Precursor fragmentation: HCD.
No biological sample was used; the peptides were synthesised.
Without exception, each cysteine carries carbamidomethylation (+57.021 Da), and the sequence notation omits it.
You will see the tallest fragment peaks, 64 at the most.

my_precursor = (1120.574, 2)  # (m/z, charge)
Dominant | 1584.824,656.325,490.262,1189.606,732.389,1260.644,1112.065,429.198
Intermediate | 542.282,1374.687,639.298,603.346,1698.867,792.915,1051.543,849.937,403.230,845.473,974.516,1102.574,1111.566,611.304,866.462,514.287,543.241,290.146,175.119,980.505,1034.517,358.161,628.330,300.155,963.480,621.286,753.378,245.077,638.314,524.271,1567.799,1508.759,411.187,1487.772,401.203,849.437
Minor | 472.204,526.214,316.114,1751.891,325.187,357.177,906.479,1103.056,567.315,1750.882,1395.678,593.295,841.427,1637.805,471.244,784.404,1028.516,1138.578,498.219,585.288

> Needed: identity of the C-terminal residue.
It is arginine (R).

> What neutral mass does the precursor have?
2239.133 Da, found by subtracting 1.00728 from the m/z and multiplying the difference by 2.

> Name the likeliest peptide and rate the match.
LADELNPLNASQEIELSLDR, secure, 99%

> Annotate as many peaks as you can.
m/z 175.119: y1
m/z 245.077: internal DE
m/z 290.146: y2
m/z 300.155: b3
m/z 316.114: internal ADE
m/z 325.187: internal LNP
m/z 357.177: internal ELN
m/z 358.161: internal DEL
m/z 401.203: a4
m/z 403.230: y3
m/z 411.187: b4-H2O
m/z 429.198: b4
m/z 472.204: internal DELN
m/z 490.262: y4
m/z 514.287: a5
m/z 524.271: b5-H2O
m/z 542.282: b5
m/z 603.346: y5
m/z 628.330: a6
m/z 638.314: b6-H2O
m/z 639.298: b6-NH3
m/z 656.325: b6
m/z 732.389: y6
m/z 753.378: b7
m/z 784.404: y14-NH3^2+
m/z 792.915: y14^2+
m/z 841.427: y15-NH3^2+
m/z 845.473: y7
m/z 849.437: b8-NH3
m/z 849.937: y15^2+
m/z 866.462: b8
m/z 906.479: y16^2+
m/z 963.480: b9-NH3
m/z 974.516: y8
m/z 980.505: b9
m/z 1028.516: y18^2+
m/z 1034.517: b10-NH3
m/z 1051.543: b10
m/z 1102.574: y9
m/z 1111.566: precursor-H2O^2+
m/z 1112.065: precursor-NH3^2+
m/z 1138.578: b11
m/z 1189.606: y10
m/z 1260.644: y11
m/z 1374.687: y12
m/z 1395.678: b13
m/z 1487.772: y13
m/z 1508.759: b14
m/z 1567.799: y14-NH3
m/z 1584.824: y14
m/z 1637.805: b15
m/z 1698.867: y15
m/z 1750.882: b16
m/z 1751.891: b16 iso1